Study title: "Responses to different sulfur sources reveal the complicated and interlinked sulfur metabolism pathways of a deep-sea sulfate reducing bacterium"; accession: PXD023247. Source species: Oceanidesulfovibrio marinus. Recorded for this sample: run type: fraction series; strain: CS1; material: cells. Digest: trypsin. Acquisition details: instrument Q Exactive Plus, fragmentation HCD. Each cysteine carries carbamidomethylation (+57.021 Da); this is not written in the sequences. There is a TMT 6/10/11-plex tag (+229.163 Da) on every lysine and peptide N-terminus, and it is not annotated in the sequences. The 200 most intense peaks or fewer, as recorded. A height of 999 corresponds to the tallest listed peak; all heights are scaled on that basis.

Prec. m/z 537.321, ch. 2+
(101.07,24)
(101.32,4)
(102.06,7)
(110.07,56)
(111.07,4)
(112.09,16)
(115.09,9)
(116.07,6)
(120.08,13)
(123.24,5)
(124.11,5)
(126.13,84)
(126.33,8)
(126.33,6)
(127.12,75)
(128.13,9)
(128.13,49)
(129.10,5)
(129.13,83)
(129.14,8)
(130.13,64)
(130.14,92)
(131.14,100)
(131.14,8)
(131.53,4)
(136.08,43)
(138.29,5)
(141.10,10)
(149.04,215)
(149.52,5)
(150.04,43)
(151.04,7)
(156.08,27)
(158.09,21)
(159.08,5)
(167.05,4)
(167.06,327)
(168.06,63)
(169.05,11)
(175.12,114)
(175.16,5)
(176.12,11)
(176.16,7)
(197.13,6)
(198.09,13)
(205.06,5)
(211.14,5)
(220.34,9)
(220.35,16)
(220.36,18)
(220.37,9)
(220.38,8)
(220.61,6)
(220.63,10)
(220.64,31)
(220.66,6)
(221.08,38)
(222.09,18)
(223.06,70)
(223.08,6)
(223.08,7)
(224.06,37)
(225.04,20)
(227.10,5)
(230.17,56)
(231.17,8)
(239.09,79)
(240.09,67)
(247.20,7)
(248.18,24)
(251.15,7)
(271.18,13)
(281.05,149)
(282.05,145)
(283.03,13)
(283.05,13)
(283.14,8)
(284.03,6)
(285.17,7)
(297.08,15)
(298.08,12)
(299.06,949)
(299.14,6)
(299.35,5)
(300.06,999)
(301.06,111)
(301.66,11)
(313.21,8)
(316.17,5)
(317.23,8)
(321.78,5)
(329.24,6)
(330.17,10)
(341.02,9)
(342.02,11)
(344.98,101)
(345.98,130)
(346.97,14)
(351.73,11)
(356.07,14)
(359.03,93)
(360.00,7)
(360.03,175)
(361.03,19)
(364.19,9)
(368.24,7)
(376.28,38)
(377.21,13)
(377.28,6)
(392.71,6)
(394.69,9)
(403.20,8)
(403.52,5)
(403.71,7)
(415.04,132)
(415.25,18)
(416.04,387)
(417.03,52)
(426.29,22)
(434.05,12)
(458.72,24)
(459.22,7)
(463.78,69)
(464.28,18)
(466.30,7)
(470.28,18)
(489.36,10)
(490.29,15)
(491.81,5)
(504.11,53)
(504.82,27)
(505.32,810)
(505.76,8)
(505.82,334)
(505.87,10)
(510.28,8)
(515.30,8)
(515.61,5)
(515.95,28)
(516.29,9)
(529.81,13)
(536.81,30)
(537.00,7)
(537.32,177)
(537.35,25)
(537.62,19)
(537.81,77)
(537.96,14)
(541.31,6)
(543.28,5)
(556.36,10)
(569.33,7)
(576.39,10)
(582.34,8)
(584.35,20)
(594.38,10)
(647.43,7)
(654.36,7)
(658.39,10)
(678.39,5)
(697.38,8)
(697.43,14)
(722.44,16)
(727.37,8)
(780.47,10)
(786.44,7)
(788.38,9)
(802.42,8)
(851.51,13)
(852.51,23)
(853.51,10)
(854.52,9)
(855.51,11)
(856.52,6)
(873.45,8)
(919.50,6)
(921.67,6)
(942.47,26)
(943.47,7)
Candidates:
#1 M(+15.99)LPAQLR, 90%
Formula: C44[13C]4H85N12[15N]O12S; Calculated monoisotopic mass: 1072.6266 Da; Share of listed intensity explained: 25%; Backbone bonds with an ion: 4 of 6; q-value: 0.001; Measured neutral mass: 1072.627 Da; Residues whose order the peaks leave open: P3-Q5
Peak annotations:
175.12 → y1
584.35 → y5
697.43 → y6
377.21 → b1
490.29 → b2
786.44 → b5
158.09 → y1-NH3
271.18 → y2-NH3
426.29 → b2-CH4SO
594.38 → b4-CH4SO
722.44 → b5-CH4SO
505.32 → precursor-CH4SO^2
101.07 → Imm-Q
112.09 → Imm-R-NH3
230.17 → cleaved tag
126.13 → reporter
127.12 → reporter
128.13 → reporter
128.13 → reporter
129.13 → reporter
129.14 → reporter
130.13 → reporter
130.14 → reporter
131.14 → reporter
131.14 → reporter
176.12 → y1 13C
231.17 → cleaved tag 13C
505.82 → precursor-CH4SO^2 13C